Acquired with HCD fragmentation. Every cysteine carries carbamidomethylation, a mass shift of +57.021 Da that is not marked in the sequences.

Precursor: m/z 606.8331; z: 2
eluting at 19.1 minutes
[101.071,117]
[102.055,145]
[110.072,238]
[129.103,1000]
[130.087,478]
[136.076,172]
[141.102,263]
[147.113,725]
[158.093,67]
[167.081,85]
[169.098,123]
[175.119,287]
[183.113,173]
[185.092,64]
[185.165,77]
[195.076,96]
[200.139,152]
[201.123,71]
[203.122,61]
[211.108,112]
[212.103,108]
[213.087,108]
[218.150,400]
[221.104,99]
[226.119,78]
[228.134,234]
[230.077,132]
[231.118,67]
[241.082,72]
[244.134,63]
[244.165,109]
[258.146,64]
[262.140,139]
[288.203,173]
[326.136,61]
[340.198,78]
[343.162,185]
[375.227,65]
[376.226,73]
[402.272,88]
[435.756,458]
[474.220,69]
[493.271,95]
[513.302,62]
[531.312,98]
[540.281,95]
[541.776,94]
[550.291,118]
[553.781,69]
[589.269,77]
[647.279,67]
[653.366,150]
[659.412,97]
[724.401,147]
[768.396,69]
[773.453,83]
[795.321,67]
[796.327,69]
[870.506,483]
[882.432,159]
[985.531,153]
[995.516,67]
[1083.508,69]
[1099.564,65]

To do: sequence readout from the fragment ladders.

The neutral mass of the precursor (m/z 606.8331, 2+) is 1211.652 Da.

With water plus a proton (19.018) as the starting point, the y ladder from the C-terminus reads:
y1 147.113: +128.095 = K
y2 218.150: +71.037 = A
y4 402.272: +184.122 = a gap consistent with A + L/I
y5 531.312: +129.040 = E
y6 659.412: +128.100 = K
y7 773.453: +114.041 = N
y8 870.506: +97.053 = P
y9 985.531: +115.025 = D
From the last y ion to the whole peptide (MH+): 227.13 = a gap consistent with A + R, or L/I + N, or Q + V

b ions: N-terminus first, starting mass one proton (1.007):
b2 228.134: +227.127 = a gap consistent with A + R, or L/I + N, or Q + V
b3 343.162: +115.028 = D
b? 882.432: +539.270 = unidentified residues
b? 995.516: +113.084 = L/I
Between the last b ion and the whole peptide (MH+ - H2O): 199.13 = a gap consistent with A + K

Between the cleavages of b 882.432 and y 402.272, by the precursor mass: 71.04 = A

Putting the steps together: [gap 227.127]DPNKEALAK. This is not a full sequence. Read L as L or I.

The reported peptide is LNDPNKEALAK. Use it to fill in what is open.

227.127: LN, 227.127 by calculation
The whole peptide comes to 1211.651 Da, against 1211.652 measured.

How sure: 99%
Matched peaks: E immonium at 102.055, y1-H2O at 129.103, y1-NH3 at 130.087, y1 at 147.113, internal-DP-CO at 185.092, a2 at 200.139, y2-NH3 at 201.123, b2-NH3 at 211.108, internal-PN at 212.103, internal-DP at 213.087, y2 at 218.150, b2 at 228.134, internal-ND at 230.077, internal-KE at 258.146, b3-NH3 at 326.136, internal-PNK at 340.198, b3 at 343.162, y4 at 402.272, y8++ at 435.756, y9++ at 493.271, y5-H2O at 513.302, y5 at 531.312, internal-PNKEA at 540.281, y10-NH3++ at 541.776, y10++ at 550.291, internal-PNKEAL at 653.366, y6 at 659.412, y7 at 773.453, y8 at 870.506, b8 at 882.432, y9 at 985.531, b9 at 995.516